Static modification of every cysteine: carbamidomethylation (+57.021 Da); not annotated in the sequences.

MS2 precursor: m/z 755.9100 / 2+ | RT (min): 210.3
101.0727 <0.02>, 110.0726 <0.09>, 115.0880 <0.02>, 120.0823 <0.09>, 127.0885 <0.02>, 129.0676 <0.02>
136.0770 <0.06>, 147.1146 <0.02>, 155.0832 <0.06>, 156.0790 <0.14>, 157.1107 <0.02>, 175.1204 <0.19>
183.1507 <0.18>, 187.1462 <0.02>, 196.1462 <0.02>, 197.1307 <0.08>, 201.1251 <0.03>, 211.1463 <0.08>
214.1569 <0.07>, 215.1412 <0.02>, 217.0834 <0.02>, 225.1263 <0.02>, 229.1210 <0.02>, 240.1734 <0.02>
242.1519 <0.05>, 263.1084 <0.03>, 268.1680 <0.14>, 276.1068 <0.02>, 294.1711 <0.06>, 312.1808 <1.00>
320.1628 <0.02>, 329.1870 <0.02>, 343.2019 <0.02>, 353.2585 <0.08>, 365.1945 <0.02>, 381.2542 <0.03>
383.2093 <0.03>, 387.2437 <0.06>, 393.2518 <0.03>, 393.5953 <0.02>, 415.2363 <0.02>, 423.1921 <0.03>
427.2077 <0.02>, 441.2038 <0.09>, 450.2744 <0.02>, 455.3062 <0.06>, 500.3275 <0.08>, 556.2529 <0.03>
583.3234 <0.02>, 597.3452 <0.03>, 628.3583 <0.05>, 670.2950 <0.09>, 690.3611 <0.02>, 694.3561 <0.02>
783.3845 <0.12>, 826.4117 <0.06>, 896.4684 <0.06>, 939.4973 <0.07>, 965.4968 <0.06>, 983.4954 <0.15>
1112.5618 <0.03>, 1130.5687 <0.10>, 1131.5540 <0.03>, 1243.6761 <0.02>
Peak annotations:
110.0726  immonium H
120.0823  immonium F
127.0885  internal-GP-CO
155.0832  internal-GP
157.1107  y1-H2O
175.1204  y1
183.1507  internal-PL-CO
201.1251  internal-SL
211.1463  internal-PL
240.1734  a3
268.1680  b3
294.1711  y2-H2O
312.1808  y2
353.2585  a4
381.2542  b4
415.2363  internal-GPLF
427.2077  y3
556.2529  y4
597.3452  b6-H2O
670.2950  y5
690.3611  y12-H2O++
783.3845  y6
896.4684  y7
965.4968  y8-H2O
983.4954  y8
1112.5618  y9-H2O
1130.5687  y9
Putative peptide: LGPLFSLLNEN[+0.9840]HR (99%)
Modifications: deamidation on N11 | Molecular formula: C68H107N19O20 | Error: +7.6 ppm | Source protein: 26S proteasome non-ATPase regulatory subunit 5 (PSMD5, Q16401) | Residues: 46-58 | Species: Homo sapiens | Stretches of unproven order: L1-P3

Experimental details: Source species: Homo sapiens. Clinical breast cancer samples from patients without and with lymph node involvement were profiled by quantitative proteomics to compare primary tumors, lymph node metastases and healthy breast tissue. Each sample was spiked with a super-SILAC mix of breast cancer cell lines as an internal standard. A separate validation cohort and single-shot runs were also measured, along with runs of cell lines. Experimental condition: material: cell line. The protein sample was treated with trypsin for digestion. Fragmentation type: HCD.